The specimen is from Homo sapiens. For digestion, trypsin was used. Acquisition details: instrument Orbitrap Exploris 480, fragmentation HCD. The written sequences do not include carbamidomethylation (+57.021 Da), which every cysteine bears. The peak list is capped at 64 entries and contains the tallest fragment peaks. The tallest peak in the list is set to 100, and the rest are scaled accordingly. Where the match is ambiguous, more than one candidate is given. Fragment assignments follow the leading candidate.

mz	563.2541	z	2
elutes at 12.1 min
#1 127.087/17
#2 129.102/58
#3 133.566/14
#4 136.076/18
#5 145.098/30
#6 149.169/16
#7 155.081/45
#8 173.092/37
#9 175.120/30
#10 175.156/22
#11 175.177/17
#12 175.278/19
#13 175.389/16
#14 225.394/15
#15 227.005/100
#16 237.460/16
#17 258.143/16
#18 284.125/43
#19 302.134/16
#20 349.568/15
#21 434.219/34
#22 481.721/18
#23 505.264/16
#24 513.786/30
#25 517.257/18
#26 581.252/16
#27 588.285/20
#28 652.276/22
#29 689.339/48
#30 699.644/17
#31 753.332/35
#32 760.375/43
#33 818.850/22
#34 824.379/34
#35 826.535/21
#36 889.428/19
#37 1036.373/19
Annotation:
* 175.120 = y1 +R
* 434.219 = y4 +AMG
* 581.252 = y5 +M[+15.9949]
* 753.332 = y7 +TA
* 824.379 = y8 +A
* 173.092 = b2 +AT
* 302.134 = b3 +E
* 517.257 = y5-CH4SO
* 689.339 = y7-CH4SO
* 760.375 = y8-CH4SO
* 155.081 = b2-H2O
* 284.125 = b3-H2O
* 145.098 = a2
Top candidate: ATEATAM[+15.9949]AMGR
Estimated confidence: very likely, 95%
Alternatives: none found
Formula: C43H76N14O17S2 | Calculated mass: 1124.4954 Da | Cleavages seen: 6 of 10 | Observed mass: 1124.494 Da | Order not shown by the fragments: A1-T2, T5-A6, A8-G10